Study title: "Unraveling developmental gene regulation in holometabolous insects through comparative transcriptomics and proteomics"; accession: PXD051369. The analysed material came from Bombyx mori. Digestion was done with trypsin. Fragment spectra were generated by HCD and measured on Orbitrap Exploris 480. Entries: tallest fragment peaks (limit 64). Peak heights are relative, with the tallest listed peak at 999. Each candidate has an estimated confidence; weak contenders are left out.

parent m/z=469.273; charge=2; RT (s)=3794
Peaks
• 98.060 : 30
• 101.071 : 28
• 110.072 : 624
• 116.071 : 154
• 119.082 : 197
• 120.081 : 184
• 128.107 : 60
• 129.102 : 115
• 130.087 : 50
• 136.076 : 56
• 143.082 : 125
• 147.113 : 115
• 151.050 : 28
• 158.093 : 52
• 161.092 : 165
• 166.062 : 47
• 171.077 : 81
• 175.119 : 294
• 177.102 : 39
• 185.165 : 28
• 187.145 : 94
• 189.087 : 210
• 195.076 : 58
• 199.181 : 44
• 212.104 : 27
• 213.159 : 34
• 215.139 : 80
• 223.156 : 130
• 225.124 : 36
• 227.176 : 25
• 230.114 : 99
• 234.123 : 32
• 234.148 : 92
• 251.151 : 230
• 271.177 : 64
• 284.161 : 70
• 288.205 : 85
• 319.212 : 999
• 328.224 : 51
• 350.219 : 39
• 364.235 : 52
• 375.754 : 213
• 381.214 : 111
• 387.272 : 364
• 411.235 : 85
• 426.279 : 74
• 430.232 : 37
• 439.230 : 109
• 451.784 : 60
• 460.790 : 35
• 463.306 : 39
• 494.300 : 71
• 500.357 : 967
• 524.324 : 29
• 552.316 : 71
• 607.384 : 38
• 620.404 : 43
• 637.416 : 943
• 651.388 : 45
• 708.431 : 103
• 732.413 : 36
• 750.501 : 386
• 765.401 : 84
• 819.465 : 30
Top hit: TQTLLFSK 0.90
Calculated monoisotopic mass: 936.5280 Da
Matched intensity: 12%
Neutral mass: 936.531 Da
Peaks accounted for:
147.113,y1
234.148,y2
381.214,y3
494.300,y4
607.384,y5
708.431,y6
230.114,b2
129.102,y1-H2O
130.087,y1-NH3
819.465,y7-NH3
212.104,b2-H2O
101.071,Q immonium
120.081,F immonium